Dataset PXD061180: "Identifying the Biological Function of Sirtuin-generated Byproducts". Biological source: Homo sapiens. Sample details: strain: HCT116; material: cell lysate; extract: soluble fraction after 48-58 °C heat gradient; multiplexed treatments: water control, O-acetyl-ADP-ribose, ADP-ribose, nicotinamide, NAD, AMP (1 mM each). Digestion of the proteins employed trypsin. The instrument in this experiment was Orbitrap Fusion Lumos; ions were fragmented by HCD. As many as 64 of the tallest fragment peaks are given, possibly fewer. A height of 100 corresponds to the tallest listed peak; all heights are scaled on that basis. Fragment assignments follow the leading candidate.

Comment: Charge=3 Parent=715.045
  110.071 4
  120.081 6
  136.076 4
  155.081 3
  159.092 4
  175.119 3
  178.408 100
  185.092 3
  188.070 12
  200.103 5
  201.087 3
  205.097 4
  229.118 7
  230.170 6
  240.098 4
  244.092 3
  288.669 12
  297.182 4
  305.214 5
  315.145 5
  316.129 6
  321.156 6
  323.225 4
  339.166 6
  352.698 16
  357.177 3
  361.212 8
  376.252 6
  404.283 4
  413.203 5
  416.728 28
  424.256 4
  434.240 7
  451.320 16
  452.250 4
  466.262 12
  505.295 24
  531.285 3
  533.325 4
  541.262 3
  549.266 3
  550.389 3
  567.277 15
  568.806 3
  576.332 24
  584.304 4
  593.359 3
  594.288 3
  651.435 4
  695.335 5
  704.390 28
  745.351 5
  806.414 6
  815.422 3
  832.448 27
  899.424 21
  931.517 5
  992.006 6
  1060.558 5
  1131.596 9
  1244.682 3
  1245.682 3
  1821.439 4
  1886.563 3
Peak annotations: 205.097 [y1 +W], 745.351 [y6], 899.424 [y8 +PG], 376.252 [b1 +(+304.21)-A], 505.295 [b2 +E], 576.332 [b3 +A], 704.390 [b4 +Q], 832.448 [b5 +Q], 931.517 [b6 +V], 1060.558 [b7 +E], 1131.596 [b8 +A], 1244.682 [b9 +L], 315.145 [y2-18], 316.129 [y2-17], 815.422 [b5-17], 339.166 [internal PGPS], 357.177 [internal QVE], 413.203 [internal PSLD], 452.250 [internal PGPSL], 541.262 [internal PSLDQ], 567.277 [internal PGPSLD], 159.092 [imm. W], 305.214 [cleaved tag], 1245.682 [b9 13C]
Call: (+304.21)-AEAQQVEALPGPSLDQW [strong, 90%]
Molecular formula: C89[13C]7H148N22[15N]2O31
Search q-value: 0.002
Protein's organism: Homo sapiens
Observed mass: 2142.113 Da
Residues the ladder does not order: P10-G11, P12-Q16